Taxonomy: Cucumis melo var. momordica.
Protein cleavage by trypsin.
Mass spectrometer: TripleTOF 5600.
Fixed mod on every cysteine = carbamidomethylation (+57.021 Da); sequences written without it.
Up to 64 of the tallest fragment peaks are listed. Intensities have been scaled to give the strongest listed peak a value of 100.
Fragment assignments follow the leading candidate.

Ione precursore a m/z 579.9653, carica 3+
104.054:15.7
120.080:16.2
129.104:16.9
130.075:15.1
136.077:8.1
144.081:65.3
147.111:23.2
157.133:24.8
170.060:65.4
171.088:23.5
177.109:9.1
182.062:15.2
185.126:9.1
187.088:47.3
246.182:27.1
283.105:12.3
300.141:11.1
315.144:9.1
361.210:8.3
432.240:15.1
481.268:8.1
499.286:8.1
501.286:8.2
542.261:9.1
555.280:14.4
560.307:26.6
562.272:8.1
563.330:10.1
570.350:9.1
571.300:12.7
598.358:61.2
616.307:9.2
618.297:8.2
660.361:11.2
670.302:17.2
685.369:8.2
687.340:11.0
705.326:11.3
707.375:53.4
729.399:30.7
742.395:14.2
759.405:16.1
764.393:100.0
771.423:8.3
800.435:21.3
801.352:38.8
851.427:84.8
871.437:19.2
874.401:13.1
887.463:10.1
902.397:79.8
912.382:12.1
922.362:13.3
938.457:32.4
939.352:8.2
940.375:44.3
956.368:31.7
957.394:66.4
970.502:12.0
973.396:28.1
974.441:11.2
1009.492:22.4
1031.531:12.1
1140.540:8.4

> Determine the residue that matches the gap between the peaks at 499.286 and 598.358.
Subtraction gives 99.072, which matches the residue mass of valine (V) (99.068).

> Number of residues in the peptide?
17 residues in total.

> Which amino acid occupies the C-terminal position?
Lysine, K.

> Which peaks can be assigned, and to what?
764.393 y7
851.427 y8
598.358 b6
707.375 y6
938.457 y9
729.399 b7
246.182 y2
560.307 y5
157.133 a2
147.111 y1
1009.492 y10
800.435 b8
129.104 y1-H2O
120.080 imm. F
104.054 imm. M
432.240 y4
1031.531 b11
887.463 b9
185.126 b2
1140.540 y11
361.210 y3
499.286 b5

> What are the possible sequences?
LADKAVMASSGFQADVK
Probability correct: 0.99
Alternative assignments: none close

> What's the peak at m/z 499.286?
Peak m/z 499.286 -> b5: the first 5 residues (LADKA), charge 1+.

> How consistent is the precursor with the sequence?
Since the calculated m/z is 579.9662, the error works out to -1.5 ppm.

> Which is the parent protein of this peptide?
Proteasome subunit beta (E5676_scaffold434G003970, A0A5D3D235), residues 52 to 68.